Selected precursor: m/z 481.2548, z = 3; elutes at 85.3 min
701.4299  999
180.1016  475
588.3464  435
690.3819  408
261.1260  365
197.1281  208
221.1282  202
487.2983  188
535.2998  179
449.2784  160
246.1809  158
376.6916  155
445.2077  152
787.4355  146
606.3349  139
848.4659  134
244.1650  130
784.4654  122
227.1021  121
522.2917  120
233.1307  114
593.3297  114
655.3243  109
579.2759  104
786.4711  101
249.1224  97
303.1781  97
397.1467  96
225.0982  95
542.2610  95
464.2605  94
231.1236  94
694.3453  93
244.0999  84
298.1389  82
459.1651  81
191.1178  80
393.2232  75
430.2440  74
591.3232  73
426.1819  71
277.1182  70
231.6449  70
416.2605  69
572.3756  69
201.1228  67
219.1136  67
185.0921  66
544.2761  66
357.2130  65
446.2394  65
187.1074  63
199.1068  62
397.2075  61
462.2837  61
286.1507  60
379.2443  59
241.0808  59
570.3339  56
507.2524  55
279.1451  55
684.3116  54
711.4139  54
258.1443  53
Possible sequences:
* KHIM[+15.9949]EPPAFEVK, confident
Formula: C66H104N16O18S | Calculated monoisotopic mass: 1440.7435 Da | Precursor error: -0.7 ppm | Matched intensity: 18% | Backbone bonds with an ion: 6 of 11 | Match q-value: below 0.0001 | From protein: Osmotically inducible protein C (CT0949, Q8KDU5) | Location: 118-129 | Observed mass: 1440.743 Da | Order not fixed by the main ion series: K1-I3, M4-E5, F9-E10, V11-K12
Peaks accounted for:
- y2, 246.1809
- y4, 522.2917
- y5, 593.3297
- y6, 690.3819
- y7, 787.4355
- b3, 379.2443
- b5, 655.3243
- b6(2+), 376.6916
- y3-H2O, 357.2130
- b4-CH4SO, 462.2837
- b5-CH4SO, 591.3232

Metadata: The sample under study is from Chlorobaculum tepidum TLS. Conditions of this sample: material: whole cell lysate; time: 20 hours post incubation. Peptides were produced with trypsin as the protease. The experiment used HCD for fragmentation.